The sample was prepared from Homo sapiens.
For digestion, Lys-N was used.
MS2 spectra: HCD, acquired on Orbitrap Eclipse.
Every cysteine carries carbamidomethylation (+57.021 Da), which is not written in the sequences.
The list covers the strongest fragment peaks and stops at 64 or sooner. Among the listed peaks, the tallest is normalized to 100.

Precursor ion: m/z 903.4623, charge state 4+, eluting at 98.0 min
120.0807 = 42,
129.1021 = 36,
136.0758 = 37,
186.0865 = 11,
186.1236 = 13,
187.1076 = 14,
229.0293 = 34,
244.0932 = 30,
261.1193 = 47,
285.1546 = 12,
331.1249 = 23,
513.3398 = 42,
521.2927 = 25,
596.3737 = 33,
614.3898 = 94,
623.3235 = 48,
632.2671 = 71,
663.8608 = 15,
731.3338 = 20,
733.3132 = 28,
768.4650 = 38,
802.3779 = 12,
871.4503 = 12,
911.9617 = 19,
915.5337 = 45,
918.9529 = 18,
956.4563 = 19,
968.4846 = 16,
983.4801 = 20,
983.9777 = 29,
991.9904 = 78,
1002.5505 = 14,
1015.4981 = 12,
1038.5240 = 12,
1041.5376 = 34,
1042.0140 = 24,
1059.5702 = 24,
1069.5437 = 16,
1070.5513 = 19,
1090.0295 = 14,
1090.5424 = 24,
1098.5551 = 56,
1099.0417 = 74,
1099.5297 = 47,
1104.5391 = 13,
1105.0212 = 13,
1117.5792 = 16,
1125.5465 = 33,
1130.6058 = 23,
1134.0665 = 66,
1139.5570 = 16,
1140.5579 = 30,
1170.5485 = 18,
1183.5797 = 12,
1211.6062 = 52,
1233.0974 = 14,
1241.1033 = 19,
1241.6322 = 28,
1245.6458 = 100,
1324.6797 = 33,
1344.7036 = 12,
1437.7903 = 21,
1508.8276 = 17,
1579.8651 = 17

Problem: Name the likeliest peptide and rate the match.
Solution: KLASLTPGFSGADVANVCNEAALIAARHLSDSINQ
Conf.: very high, 99%

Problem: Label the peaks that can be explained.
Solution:
  261.1193 y2
  1069.5437 y9
  1140.5579 y10
  1211.6062 y11
  1324.6797 y12
  1437.7903 y13
  1508.8276 y14
  1579.8651 y15
  911.9617 y17 2+
  991.9904 y18 2+
  1041.5376 y19 2+
  1098.5551 y20 2+
  1134.0665 y21 2+
  1183.5797 y22 2+
  1241.1033 y23 2+
  513.3398 b5
  614.3898 b6
  768.4650 b8
  915.5337 b9
  1002.5505 b10
  1059.5702 b11
  1130.6058 b12
  1245.6458 b13
  623.3235 b13 2+
  1344.7036 b14
  1117.5792 b33 3+
  244.0932 y2-NH3
  983.4801 y18-NH3 2+
  1090.0295 y20-NH3 2+
  1125.5465 y21-NH3 2+
  596.3737 b6-H2O
  521.2927 b11-H2O 2+
  663.8608 b14-H2O 2+
  186.0865 int. AN
  285.1546 int. VAN
  331.1249 int. SGAD
  120.0807 Imm-F
  983.9777 y18-NH3 2+ M+1
  1070.5513 y9 M+1

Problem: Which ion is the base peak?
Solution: Ion: b13. m/z: 1245.6458. Corresponds to the first 13 residues (KLASLTPGFSGAD), charge 1+.

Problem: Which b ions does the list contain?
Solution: b5, b6, b8, b9, b10, b11, b12, b13, b14 and b33.

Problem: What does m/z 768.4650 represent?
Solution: You are looking at b8 at m/z 768.4650, which corresponds to the first 8 residues (KLASLTPG), charge 1+.